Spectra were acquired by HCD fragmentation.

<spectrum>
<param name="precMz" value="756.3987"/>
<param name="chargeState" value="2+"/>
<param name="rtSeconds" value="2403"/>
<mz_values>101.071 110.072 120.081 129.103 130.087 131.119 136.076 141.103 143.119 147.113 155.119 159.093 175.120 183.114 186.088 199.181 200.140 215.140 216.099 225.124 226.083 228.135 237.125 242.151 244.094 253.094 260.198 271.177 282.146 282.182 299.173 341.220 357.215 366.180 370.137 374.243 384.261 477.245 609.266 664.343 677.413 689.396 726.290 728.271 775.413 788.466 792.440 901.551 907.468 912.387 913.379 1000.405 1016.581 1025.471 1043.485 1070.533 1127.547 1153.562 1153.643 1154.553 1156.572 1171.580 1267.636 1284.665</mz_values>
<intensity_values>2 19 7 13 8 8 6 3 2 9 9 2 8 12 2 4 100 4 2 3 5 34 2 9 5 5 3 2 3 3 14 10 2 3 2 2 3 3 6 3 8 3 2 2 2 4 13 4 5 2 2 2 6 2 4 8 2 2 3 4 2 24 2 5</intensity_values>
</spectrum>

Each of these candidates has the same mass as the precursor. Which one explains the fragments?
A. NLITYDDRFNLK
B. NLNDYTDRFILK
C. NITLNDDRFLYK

A (NLITYDDRFNLK).

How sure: very high, 99%
Assigned peaks: 120.081 = F immonium | 129.103 = y1-H2O | 130.087 = y1-NH3 | 136.076 = Y immonium | 147.113 = y1 | 200.140 = a2 | 215.140 = internal IT | 228.135 = b2 | 260.198 = y2 | 341.220 = b3 | 357.215 = y3-NH3 | 374.243 = y3 | 677.413 = y5 | 775.413 = y6-NH3 | 792.440 = y6 | 907.468 = y7 | 1070.533 = y8 | 1153.562 = y9-H2O | 1154.553 = y9-NH3 | 1171.580 = y9 | 1267.636 = y10-NH3 | 1284.665 = y10